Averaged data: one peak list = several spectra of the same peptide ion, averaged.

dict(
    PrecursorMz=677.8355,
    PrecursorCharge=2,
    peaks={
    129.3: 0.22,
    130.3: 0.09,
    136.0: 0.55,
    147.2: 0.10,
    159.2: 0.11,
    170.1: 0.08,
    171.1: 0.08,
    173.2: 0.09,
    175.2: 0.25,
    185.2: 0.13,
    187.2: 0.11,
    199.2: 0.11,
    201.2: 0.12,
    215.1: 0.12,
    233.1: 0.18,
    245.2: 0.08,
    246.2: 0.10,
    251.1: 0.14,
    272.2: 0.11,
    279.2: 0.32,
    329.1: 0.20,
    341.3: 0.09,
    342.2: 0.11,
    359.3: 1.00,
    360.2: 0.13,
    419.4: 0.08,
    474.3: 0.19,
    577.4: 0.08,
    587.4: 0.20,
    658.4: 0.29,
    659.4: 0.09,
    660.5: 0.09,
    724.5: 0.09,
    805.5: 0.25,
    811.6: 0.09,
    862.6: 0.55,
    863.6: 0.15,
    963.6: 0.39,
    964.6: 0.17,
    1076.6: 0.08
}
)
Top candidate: YDLTGFALDPSR
Confidence: 99%
Monoisotopic mass: 1353.6565 Da
Intensity explained: 59%
Cleavages seen: 9 of 11
Stretches of unproven order: Y1-D2, P10-S11
Ions assigned: 175.2 y1, 245.2 y2-NH3, 251.1 a2, 279.2 b2, 341.3 y3-H2O, 342.2 y3-NH3, 359.3 y3, 360.2 y3 iso1, 474.3 y4, 587.4 y5, 658.4 y6, 659.4 y6 iso1, 805.5 y7, 862.6 y8, 963.6 y9, 964.6 y9 iso1, 1076.6 y10

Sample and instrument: Derived from Zea mays. Fragmentation technique: HCD. Low-resolution MS/MS; allow 0.5 m/z on fragment masses.